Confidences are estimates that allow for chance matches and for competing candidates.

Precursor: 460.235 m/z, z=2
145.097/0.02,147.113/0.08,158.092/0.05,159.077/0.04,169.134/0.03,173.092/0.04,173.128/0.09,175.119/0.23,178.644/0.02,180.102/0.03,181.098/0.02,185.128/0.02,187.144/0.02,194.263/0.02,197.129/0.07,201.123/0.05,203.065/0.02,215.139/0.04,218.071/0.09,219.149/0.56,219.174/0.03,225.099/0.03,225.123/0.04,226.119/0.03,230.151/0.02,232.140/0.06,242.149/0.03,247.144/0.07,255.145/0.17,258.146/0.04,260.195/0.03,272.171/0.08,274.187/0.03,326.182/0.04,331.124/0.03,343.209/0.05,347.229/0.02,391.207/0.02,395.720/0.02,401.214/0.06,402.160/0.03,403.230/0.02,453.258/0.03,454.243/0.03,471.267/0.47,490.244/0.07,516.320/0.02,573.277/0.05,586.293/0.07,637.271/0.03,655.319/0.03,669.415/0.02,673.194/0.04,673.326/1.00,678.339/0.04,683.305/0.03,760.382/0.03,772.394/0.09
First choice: FVSDQAPR
Confidence in the match: confident, 99%
Not ruled out: none found
Elemental formula: C40H62N12O13 | Calculated mass: 918.4559 Da | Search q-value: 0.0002 | Protein: Unconventional myosin-XVB (MYO15B, Q96JP2) | Residues: 1657-1664 | Taxon: Homo sapiens | Precursor neutral mass: 918.455 Da | Residues whose order the peaks leave open: none
Assignments:
* 158.09 = y1-NH3
* 175.12 = y1
* 203.07 = int(SD)
* 219.15 = a2
* 247.14 = b2
* 255.15 = y2-NH3
* 272.17 = y2
* 326.18 = y3-NH3
* 331.12 = int(SDQ)
* 343.21 = y3
* 402.16 = int(SDQA)
* 453.26 = y4-H2O
* 454.24 = y4-NH3
* 471.27 = y4
* 586.29 = y5
* 655.32 = y6-H2O
* 673.33 = y6
* 772.39 = y7

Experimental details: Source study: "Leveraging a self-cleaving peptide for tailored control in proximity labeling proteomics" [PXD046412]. Material from Homo sapiens was analysed. Experimental condition: material: cells; extract: streptavidin pull-down of biotinylated proteins. Protein cleavage by trypsin. Instrument | Q Exactive HF. Fragments with a clear isotope pattern were recalculated as singly charged ions.